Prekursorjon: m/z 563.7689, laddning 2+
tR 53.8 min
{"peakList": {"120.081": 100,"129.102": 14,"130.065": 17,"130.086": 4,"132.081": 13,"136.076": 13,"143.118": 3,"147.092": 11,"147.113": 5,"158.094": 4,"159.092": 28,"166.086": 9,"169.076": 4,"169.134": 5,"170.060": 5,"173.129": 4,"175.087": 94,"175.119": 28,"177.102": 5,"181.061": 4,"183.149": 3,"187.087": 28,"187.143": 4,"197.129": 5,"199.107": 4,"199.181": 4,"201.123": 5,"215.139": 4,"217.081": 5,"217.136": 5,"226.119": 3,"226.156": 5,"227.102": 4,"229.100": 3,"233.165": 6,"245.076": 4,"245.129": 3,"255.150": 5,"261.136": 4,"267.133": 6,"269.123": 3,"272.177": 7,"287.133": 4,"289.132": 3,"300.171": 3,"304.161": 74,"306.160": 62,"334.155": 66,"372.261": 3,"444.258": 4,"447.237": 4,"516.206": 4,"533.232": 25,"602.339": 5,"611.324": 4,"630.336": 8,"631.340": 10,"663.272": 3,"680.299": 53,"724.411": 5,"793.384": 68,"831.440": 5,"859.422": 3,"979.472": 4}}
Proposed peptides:
1) FWLFGGN(+0.98)ER (secure)
Chemical formula: C54H71N13O14
Share of listed intensity explained: 60%
Bond coverage: 6 of 8
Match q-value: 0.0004
Protein: Glycine N-acyltransferase (Glyat, Q91XE0)
Neutral mass: 1125.523 Da
Annotation: imm. F at 120.081; y2 at 304.161; y7 at 793.384; b2 at 334.155; a2 at 306.160; y6 at 680.299; imm. W at 159.092; y1 at 175.119; y5 at 533.232; internal WL-CO at 272.177; internal N(+0.98)E-CO at 217.081; y5-NH3 at 516.206; y2-NH3 at 287.133; internal N(+0.98)E at 245.076; y1-NH3 at 158.094; b3 at 447.237; y8 at 979.472; y6-NH3 at 663.272; internal WL at 300.171

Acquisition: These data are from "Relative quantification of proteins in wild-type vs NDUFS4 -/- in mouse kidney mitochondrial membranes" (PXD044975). Source species: Mus musculus. Recorded for this sample: material: kidney mitochondrial membranes; genotype: wild type; health: healthy; time: age 4-5 weeks. enzyme=trypsin. The instrument in this experiment was Q Exactive HF; ions were fragmented by HCD.